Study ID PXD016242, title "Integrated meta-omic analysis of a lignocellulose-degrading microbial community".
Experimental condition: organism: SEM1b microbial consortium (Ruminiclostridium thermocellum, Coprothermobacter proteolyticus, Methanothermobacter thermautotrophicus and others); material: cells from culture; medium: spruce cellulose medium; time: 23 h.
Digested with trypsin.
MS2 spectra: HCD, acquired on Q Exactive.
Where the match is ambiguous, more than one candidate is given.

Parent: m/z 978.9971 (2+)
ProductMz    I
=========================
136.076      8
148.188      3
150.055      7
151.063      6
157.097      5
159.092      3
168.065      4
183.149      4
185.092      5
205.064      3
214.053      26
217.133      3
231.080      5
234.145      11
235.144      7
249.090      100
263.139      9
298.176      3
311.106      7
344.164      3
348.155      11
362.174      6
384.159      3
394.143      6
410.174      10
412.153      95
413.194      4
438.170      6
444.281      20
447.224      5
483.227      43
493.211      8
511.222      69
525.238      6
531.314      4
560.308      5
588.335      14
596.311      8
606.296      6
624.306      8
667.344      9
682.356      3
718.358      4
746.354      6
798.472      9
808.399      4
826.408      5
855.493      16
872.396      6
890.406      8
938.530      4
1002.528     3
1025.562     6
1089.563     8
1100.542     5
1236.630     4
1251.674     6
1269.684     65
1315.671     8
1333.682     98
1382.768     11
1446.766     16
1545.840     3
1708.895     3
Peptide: TM(ox)YVIPFSM(ox)GPIGSPISK (confidence 99%)
Monoisotopic mass: 1955.9737 Da; Mass error: +3.1 ppm; Intensity explained: 85%; Cleavages seen: 13 of 17; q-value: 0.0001; Residues whose order the peaks leave open: T1-M2, P11-I12, P15-I16, S17-K18
Annotation: immonium Y = 136.076 | b2-CH4SO = 185.092 | int M(ox)G = 205.064 | b2-H2O = 231.080 | y2 = 234.145 | int YV-CO = 235.144 | b2 = 249.090 | int YV = 263.139 | int SPI = 298.176 | int M(ox)Y = 311.106 | b3-CH4SO = 348.155 | a3 = 384.159 | b3-H2O = 394.143 | int M(ox)YV = 410.174 | b3 = 412.153 | y4 = 444.281 | b4-CH4SO = 447.224 | a4 = 483.227 | b4-H2O = 493.211 | b4 = 511.222 | y5 = 531.314 | b5-CH4SO = 560.308 | y6 = 588.335 | a5 = 596.311 | b5-H2O = 606.296 | b5 = 624.306 | y13++ = 667.344 | y8 = 798.472 | y9 = 855.493 | y10-CH4SO = 938.530 | y10 = 1002.528 | y11-CH4SO = 1025.562 | y11 = 1089.563 | y12 = 1236.630 | y13-CH4SO = 1269.684 | y13-H2O = 1315.671 | y13 = 1333.682 | y14-CH4SO = 1382.768 | y14 = 1446.766 | y15 = 1545.840 | y16 = 1708.895